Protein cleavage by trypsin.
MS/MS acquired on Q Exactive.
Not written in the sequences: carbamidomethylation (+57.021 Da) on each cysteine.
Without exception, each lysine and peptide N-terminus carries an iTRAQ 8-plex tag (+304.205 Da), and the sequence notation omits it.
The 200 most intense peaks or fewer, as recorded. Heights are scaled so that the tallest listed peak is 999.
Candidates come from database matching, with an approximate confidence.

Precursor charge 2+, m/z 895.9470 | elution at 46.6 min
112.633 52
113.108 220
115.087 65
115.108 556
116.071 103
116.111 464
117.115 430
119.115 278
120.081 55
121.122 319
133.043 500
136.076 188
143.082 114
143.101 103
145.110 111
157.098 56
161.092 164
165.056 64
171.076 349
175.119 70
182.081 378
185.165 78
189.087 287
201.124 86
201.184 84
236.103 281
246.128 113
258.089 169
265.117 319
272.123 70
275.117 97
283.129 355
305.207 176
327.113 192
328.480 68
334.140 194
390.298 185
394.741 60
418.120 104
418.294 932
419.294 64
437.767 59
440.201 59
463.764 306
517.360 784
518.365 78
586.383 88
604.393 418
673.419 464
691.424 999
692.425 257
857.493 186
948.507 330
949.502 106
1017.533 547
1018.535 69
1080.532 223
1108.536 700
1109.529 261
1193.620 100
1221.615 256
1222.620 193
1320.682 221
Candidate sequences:
- LVSSPCCIVTSTY - confident, 99%
PTMs: only the fixed ones; Chemical formula: C70[13C]7H127N18[15N]O25S2; Calculated mass: 1789.8897 Da; Mass error: -5.7 ppm; Explained intensity: 75%; Bond coverage: 10 of 12; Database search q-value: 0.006; Precursor neutral mass: 1789.879 Da; Termini: one end was not made by the enzyme
Fragment ions: y1 at 182.081, y2 at 283.129, b1 at 418.294, b2 at 517.360, b3 at 604.393, b4 at 691.424, b6 at 948.507, b7 at 1108.536, b8 at 1221.615, b9 at 1320.682, y2-H2O at 265.117, b3-H2O at 586.383, b4-H2O at 673.419, a1 at 390.298, a8 at 1193.620, internal TS-CO at 161.092, internal TS-H2O at 171.076, internal TS at 189.087, internal VT at 201.124, internal PC at 258.089, internal SSP at 272.123, internal PCC at 418.120, Imm-C(cam) at 133.043, Imm-Y at 136.076, reporter at 113.108, reporter at 115.108, reporter at 116.111, reporter at 117.115, reporter at 119.115, reporter at 121.122, b1 13C at 419.294, b2 13C at 518.365, b4 13C at 692.425, b6 13C at 949.502, b8 13C at 1222.620